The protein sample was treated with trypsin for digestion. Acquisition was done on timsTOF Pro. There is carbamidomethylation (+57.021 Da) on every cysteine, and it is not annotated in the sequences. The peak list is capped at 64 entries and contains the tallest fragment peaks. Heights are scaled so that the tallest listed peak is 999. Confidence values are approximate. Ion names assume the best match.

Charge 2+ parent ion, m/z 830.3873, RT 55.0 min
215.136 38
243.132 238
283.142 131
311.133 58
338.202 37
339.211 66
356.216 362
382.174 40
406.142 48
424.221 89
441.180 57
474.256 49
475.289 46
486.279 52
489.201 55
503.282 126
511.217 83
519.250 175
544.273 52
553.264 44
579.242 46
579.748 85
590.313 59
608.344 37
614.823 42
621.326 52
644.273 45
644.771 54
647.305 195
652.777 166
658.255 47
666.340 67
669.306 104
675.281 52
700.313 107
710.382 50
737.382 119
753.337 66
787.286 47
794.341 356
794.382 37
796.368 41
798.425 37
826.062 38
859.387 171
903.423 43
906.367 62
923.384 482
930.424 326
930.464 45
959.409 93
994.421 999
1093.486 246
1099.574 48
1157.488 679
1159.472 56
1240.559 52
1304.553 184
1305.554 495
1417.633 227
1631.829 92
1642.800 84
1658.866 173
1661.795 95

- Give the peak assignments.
  215.136 is a2; 243.132 is b2; 338.202 is b3-H2O; 356.216 is b3; 382.174 is internal-FYA; 424.221 is internal-IFY; 475.289 is a4; 489.201 is y8-NH3^2+; 503.282 is b4; 511.217 is internal-FYAE; 519.250 is y4; 579.242 is y9^2+; 644.273 is y10-NH3^2+; 644.771 is y10-NH3^2+ 13C; 647.305 is y5; 652.777 is y10^2+; 666.340 is b5; 700.313 is y11-H2O^2+; 737.382 is b6; 794.341 is y6; 859.387 is y7-CH4SO; 906.367 is y7-NH3; 923.384 is y7; 930.424 is y8-CH4SO; 994.421 is y8; 1093.486 is y9-CH4SO; 1157.488 is y9; 1240.559 is y10-CH4SO; 1304.553 is y10; 1417.633 is y11

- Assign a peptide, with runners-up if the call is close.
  {"ELIFYAEM[Oxidation]QTENR": "firm, 99%"}

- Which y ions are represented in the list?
  y4, y5, y6, y7, y8, y9, y10 and y11.

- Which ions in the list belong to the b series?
  b2, b3, b4, b5 and b6.

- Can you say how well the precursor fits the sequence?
  Calc. m/z 830.3878, error -0.6 ppm.